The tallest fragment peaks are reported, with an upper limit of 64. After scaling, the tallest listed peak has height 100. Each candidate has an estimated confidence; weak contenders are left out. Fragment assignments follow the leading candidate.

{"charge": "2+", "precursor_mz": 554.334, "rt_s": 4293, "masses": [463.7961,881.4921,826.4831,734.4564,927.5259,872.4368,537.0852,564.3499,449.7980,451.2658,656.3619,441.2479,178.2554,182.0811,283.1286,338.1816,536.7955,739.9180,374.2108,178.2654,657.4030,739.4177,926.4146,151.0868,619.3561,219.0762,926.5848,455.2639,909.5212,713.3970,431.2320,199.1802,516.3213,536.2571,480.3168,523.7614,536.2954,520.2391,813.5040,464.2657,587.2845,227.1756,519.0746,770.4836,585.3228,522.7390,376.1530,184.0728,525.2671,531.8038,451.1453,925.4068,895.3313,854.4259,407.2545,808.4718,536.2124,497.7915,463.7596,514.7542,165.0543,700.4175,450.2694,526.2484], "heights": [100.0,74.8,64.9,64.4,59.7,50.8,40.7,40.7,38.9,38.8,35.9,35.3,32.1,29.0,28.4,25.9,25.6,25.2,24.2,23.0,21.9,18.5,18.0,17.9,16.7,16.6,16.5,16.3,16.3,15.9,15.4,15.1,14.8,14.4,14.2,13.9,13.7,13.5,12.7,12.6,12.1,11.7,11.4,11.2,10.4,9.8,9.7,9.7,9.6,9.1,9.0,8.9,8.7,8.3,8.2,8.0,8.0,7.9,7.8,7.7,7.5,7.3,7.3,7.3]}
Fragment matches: 182.0811 y(1), 338.1816 y(2), 451.2658 y(3), 564.3499 y(4), 734.4564 y(6), 881.4921 y(7), 441.2479 y(7)++, 497.7915 y(8)++, 227.1756 b(2), 374.2108 b(3), 431.2320 b(4), 657.4030 b(6), 770.4836 b(7), 926.5848 b(8), 463.7961 b(8)++, 480.3168 b(5)-CH4SO, 199.1802 a(2)
Likeliest peptide: LIM(+15.99)GLILRY
Est. probability: 0.99
Mods: oxidation on M3
Formula: C52H90N12O12S
Calculated mass: 1106.6522 Da
Intensity explained: 39%
Backbone bonds with an ion: 8 of 8
Order not shown by the fragments: none

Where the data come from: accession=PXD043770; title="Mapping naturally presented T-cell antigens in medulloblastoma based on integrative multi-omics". Material from Homo sapiens was analysed. Conditions of this sample: material: brain tumor tissue; clinical group: medulloblastoma; extract: HLA class I immunoprecipitation (W6/32). Digestion: none; peptides measured without protease treatment. Spectra from Orbitrap Fusion Lumos, fragmentation method CID.